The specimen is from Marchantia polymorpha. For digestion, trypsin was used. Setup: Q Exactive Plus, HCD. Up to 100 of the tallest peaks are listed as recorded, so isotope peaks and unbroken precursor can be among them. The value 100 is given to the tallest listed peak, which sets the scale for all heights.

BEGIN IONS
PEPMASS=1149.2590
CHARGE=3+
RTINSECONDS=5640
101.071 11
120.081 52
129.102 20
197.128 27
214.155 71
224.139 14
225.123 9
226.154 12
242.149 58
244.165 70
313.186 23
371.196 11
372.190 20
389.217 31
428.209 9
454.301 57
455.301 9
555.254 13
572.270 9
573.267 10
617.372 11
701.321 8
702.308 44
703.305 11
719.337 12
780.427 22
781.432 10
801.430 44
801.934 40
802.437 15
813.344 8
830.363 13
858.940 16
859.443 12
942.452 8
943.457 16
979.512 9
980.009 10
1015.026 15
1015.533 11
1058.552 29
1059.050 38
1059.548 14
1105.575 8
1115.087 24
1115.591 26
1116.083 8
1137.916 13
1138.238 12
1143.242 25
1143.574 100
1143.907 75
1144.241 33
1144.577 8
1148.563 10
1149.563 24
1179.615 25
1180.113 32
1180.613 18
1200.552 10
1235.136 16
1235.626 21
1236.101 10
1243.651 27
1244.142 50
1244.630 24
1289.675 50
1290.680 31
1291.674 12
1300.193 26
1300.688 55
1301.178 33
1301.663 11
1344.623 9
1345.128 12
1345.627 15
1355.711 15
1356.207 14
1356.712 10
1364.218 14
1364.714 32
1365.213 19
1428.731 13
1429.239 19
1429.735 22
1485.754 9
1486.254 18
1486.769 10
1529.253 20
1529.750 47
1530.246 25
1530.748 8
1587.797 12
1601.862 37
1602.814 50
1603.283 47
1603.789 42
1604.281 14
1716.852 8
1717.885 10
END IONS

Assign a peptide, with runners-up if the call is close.
* QLFSNEQLQELSAQIDPSKPSPLDYYPLPK, probability 99%

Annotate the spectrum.
101.071 [a1], 120.081 [Imm-F], 129.102 [y1-18], 214.155 [a2], 224.139 [b2-18], 225.123 [b2-17], 226.154 [y2-18], 242.149 [b2], 244.165 [y2], 313.186 [AQI internal], 372.190 [b3-17], 389.217 [b3], 428.209 [AQID internal], 454.301 [y4], 455.301 [y4 isotope], 572.270 [b5-18], 573.267 [b5-17], 617.372 [y5], 701.321 [b6-18], 702.308 [b6-17], 703.305 [b6-17 isotope], 719.337 [b6], 780.427 [y6], 781.432 [y6 isotope], 801.430 [y14^2], 801.934 [y14^2 isotope], 802.437 [y14^2 2nd isotope], 830.363 [b7-17], 858.940 [y15^2], 859.443 [y15^2 isotope], 942.452 [b8-18], 943.457 [b8-17], 979.512 [y17^2], 980.009 [y17^2 isotope], 1015.026 [y18^2], 1015.533 [y18^2 isotope], 1058.552 [y19^2], 1059.050 [y19^2 isotope], 1059.548 [y19^2 2nd isotope], 1105.575 [y9], 1115.087 [y20^2], 1115.591 [y20^2 isotope], 1116.083 [y20^2 2nd isotope], 1143.242 [precursor-18^3], 1143.574 [precursor-17^3], 1143.907 [precursor-17^3 isotope], 1144.241 [precursor-17^3 2nd isotope], 1144.577 [precursor-17^3 3rd isotope], 1179.615 [y21^2], 1180.113 [y21^2 isotope], 1180.613 [y21^2 2nd isotope], 1200.552 [b10-17], 1235.136 [y22-17^2], 1243.651 [y22^2], 1244.142 [y22^2 isotope], 1289.675 [y11], 1290.680 [y11 isotope], 1291.674 [y11 2nd isotope], 1300.193 [y23^2], 1300.688 [y23^2 isotope], 1355.711 [y24-17^2], 1356.207 [y24-17^2 isotope], 1356.712 [y24-17^2 2nd isotope], 1364.218 [y24^2], 1364.714 [y24^2 isotope], 1365.213 [y24^2 2nd isotope], 1428.731 [y25^2], 1429.239 [y25^2 isotope], 1429.735 [y25^2 2nd isotope], 1485.754 [y26^2], 1486.254 [y26^2 isotope], 1529.253 [y27^2], 1529.750 [y27^2 isotope], 1530.246 [y27^2 2nd isotope], 1530.748 [y27^2 3rd isotope], 1601.862 [y14], 1602.814 [y28^2], 1716.852 [y15]

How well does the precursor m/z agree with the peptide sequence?
A theoretical m/z of 1149.2557 puts the error at +2.9 ppm.

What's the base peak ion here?
m/z 1143.574 is identified as precursor-17^3, representing the whole peptide after loss of ammonia.

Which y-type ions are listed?
y2, y4, y5, y6, y9, y11, y14, y15, y17, y18, y19, y20, y21, y22, y23, y24, y25, y26, y27 and y28.

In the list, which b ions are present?
b2, b3 and b6.